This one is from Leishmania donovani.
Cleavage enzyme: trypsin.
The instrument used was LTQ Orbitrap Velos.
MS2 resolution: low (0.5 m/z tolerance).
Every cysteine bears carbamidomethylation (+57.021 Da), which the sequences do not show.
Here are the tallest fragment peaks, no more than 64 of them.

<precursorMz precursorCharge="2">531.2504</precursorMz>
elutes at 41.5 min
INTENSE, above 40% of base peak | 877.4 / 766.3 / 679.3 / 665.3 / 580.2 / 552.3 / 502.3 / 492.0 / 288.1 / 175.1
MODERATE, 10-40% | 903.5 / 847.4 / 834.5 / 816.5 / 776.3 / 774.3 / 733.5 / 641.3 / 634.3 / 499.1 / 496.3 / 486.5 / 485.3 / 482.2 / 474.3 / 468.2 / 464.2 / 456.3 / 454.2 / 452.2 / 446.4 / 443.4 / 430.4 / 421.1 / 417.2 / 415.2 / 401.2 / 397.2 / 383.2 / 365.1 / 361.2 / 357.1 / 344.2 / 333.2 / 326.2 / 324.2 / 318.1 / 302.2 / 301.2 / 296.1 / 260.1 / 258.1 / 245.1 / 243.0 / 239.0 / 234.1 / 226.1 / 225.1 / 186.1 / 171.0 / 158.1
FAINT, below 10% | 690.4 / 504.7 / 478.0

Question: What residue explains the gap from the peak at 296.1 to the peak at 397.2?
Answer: That is a gap of 101.1, so it matches threonine (T) (residue mass 101.0).

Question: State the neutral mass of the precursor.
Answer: With 1.00728 as the proton mass, (m/z − 1.00728) × 2 = 1060.486 Da.

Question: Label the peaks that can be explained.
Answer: 175.1 = y1 +R; 421.1 = y3 +MD; 552.3 = y4 +M; 665.3 = y5 +L; 333.2 = y5++; 766.3 = y6 +T; 903.5 = y7 +H; 452.2 = y7++; 296.1 = b3 +GTH; 397.2 = b4 +T; 641.3 = b6 +LM; 158.1 = y1-NH3

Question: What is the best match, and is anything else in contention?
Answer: GTHTLMMDR
Conf.: high, 99%

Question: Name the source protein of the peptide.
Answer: Hypothetical_protein_conserved (CGC20_37080, A0A3S5H506), residues 143 to 151.

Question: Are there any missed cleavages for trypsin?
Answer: No missed sites.